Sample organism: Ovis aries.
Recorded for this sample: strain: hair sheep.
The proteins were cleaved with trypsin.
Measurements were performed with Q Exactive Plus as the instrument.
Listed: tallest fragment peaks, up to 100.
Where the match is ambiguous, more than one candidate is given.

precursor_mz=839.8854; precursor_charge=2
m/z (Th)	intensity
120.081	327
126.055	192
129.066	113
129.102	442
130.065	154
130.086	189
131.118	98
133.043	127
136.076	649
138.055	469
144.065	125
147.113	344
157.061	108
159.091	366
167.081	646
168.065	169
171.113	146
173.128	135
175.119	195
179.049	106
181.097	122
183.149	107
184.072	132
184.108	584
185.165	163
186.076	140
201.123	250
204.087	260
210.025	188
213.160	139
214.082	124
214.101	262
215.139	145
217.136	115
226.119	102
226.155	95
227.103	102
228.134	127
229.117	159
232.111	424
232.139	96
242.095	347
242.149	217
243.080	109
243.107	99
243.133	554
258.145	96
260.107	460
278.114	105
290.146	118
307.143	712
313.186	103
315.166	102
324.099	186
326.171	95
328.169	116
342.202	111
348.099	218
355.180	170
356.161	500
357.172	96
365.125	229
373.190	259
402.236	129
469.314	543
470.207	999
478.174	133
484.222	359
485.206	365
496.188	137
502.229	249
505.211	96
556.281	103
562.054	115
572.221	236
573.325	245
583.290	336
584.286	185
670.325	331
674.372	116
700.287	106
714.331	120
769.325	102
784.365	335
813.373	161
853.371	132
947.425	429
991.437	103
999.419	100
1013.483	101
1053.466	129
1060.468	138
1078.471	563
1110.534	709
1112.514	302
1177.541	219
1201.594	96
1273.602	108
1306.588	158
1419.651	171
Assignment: QMLEVMYNSIYC(cam)K
Confidence in the match: 99%
Alternative assignments: nothing close
Modified residues: carbamidomethylation on C12 | Chemical formula: C73H115N17O22S3 | Calculated monoisotopic mass: 1677.7565 Da | Error: -0.1 ppm | Matched intensity: 50% | Cleavages seen: 11 of 12 | Organism: Ovis aries | Observed mass: 1677.756 Da
Fragment annotation:
y1-H2O	129.102
y1-NH3	130.086
C(cam) immonium	133.043
Y immonium	136.076
y1	147.113
internal-SI-CO	173.128
internal-SI	201.123
internal-LE-CO	215.139
internal-EV	229.117
a2	232.111
b2-H2O	242.095
b2-NH3	243.080
internal-LE	243.133
b2	260.107
internal-YN	278.114
y2	307.143
internal-NSI	315.166
internal-YC(cam)	324.099
internal-LEV	342.202
b3-H2O	355.180
b3-NH3	356.161
b3	373.190
y3	470.207
b4-H2O	484.222
b4-NH3	485.206
internal-MYNS	496.188
b4	502.229
y4	583.290
y5	670.325
b6-H2O	714.331
y6	784.365
y7	947.425
b8-H2O	991.437
y8-H2O	1060.468
y8	1078.471
y9	1177.541
y10	1306.588
y11	1419.651